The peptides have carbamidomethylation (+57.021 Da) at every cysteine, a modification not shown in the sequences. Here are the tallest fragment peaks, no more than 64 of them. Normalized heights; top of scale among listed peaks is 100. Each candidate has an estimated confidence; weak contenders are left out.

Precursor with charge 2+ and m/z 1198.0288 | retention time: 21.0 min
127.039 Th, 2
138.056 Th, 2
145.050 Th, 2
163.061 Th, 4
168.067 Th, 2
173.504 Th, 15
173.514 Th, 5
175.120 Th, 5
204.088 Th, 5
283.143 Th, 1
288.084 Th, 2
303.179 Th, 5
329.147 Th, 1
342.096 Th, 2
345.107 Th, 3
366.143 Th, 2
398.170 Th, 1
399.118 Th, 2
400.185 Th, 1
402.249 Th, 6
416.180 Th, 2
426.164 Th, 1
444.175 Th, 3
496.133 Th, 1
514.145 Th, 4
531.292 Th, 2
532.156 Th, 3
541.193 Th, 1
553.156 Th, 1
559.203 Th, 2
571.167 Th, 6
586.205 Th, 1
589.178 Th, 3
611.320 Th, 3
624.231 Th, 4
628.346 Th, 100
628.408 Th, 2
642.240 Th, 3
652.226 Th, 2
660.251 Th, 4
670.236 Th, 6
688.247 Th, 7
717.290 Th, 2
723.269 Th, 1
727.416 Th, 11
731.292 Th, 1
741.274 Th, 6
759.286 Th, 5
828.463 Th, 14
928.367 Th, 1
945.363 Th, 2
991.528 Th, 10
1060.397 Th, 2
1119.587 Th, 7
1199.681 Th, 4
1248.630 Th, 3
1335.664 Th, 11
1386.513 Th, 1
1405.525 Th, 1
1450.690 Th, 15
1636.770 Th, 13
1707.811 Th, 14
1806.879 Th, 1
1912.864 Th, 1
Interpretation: EDDGDGVAWDSEQYTVPEVQR 99%
Formula: C101H147N27O41 | Precursor error: +7.6 ppm | Share of listed intensity explained: 78% | Backbone bonds with an ion: 16 of 20 | Taxon: Saccharomyces cerevisiae | Precursor neutral mass: 2394.043 Da | Residues whose order the peaks leave open: E1-D5
Ion assignments: 175.120 is y1 | 288.084 is internal-DDG | 303.179 is y2 | 329.147 is internal-GDGV | 342.096 is b3-H2O | 345.107 is internal-DGDG | 399.118 is b4-H2O | 402.249 is y3 | 514.145 is b5-H2O | 531.292 is y4 | 532.156 is b5 | 571.167 is b6-H2O | 589.178 is b6 | 611.320 is y5-NH3 | 628.346 is y5 | 660.251 is a7 | 670.236 is b7-H2O | 688.247 is b7 | 727.416 is y6 | 731.292 is a8 | 741.274 is b8-H2O | 759.286 is b8 | 828.463 is y7 | 945.363 is b9 | 991.528 is y8 | 1060.397 is b10 | 1119.587 is y9 | 1248.630 is y10 | 1335.664 is y11 | 1386.513 is b13-H2O | 1450.690 is y12 | 1636.770 is y13 | 1707.811 is y14 | 1806.879 is y15

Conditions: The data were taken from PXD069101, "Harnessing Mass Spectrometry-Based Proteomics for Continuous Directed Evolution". Sample species: Saccharomyces cerevisiae. enzyme=trypsin. The experiment used HCD for fragmentation.